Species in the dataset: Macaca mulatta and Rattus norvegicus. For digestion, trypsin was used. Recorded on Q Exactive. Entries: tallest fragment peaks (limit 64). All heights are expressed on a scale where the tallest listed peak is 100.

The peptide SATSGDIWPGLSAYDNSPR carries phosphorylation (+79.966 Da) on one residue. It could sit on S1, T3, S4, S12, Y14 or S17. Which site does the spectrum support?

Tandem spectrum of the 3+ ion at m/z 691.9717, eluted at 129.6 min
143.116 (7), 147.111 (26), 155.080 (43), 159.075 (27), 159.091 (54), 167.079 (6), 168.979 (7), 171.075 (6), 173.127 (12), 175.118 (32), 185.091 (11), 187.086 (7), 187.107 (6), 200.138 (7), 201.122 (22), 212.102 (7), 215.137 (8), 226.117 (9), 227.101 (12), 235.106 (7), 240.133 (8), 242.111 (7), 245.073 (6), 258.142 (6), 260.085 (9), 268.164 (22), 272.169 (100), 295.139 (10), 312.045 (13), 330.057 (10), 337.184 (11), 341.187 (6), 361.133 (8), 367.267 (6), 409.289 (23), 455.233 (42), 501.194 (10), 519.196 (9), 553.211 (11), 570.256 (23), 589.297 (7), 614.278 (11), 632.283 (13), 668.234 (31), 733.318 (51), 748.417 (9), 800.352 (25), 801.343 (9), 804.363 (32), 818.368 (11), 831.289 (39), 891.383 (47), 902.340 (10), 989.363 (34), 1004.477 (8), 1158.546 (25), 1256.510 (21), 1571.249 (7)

Fits S17, not Y14: y4 at 553.211 and y5 at 668.234. S17, not S12, is consistent with y4 at 553.211, y5 at 668.234 and y6 at 831.289. The assignment to S17 agrees with y5 at 668.234, y6 at 831.289 and y8 at 989.363, while the assignment to S4 does not. The modified site is S17, giving SATSGDIWPGLSAYDNS(+79.97)PR.

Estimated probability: 99%
Peaks accounted for:
155.080,int(PG)
159.075,b2
159.091,imm(W)
173.127,int(LS-28)
175.118,y1
201.122,int(LS)
235.106,int(AY)
240.133,int(GLS-18)
242.111,b3-18
258.142,int(GLS)
260.085,int(SGD)
268.164,int(PGL)
272.169,y2
341.187,y3-98
361.133,int(TSGD)
455.233,y4-98
501.194,b6-18
519.196,b6
553.211,y4
570.256,y5-98
589.297,int(PGLSAY)
614.278,b7-18
632.283,b7
668.234,y5
733.318,y6-98
800.352,b8-18
804.363,y7-98
818.368,b8
831.289,y6
891.383,y8-98
902.340,y7
989.363,y8
1004.477,y9-98
1158.546,y11-98
1256.510,y11